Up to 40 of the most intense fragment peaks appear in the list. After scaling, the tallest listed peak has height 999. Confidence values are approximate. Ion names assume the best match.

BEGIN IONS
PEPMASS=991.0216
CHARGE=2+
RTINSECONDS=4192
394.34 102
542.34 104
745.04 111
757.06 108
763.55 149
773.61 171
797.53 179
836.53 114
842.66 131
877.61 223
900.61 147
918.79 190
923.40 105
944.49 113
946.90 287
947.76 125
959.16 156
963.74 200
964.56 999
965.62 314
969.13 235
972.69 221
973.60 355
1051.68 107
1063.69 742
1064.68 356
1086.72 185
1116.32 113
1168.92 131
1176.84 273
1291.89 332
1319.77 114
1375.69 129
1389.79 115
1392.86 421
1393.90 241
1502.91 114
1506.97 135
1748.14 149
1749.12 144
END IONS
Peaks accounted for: 763.55 is y7; 877.61 is y8 +N; 964.56 is y9 +S; 1063.69 is y10 +V; 1176.84 is y11 +I; 1291.89 is y12 +D; 1392.86 is y13 +T; 918.79 is b9; 1319.77 is b13; 1748.14 is b17; 900.61 is b9-H2O; 1086.72 is b11-H2O; 1389.79 is b14-NH3; 1502.91 is b15-NH3; 965.62 is y9 iso1; 1064.68 is y10 iso1; 1393.90 is y13 iso1; 1749.12 is b17 iso1
ID: LSSSTITDIVSNTSIEVSK (prob. 99%)
Modifications: none | Monoisotopic mass: 1980.0263 Da | Error: +1.2 ppm | Bond coverage: 9 of 18 | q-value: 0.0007 | Residues the ladder does not order: L1-I6, S14-V17, S18-K19

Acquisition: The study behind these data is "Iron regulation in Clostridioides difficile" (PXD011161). The sample under study is from Clostridioides difficile 050-P50-2011. Conditions of this sample: material: cells (cytoplasmic proteome); genotype: wild type; treatment: high iron; dose: 15 µM iron; time: exponential growth phase; medium: Clostridium difficile minimal medium (CDMM). Cleavage enzyme: trypsin. Fragmentation: CID; instrument: LTQ Orbitrap Elite. Expect fragment mass errors of up to 0.5 m/z.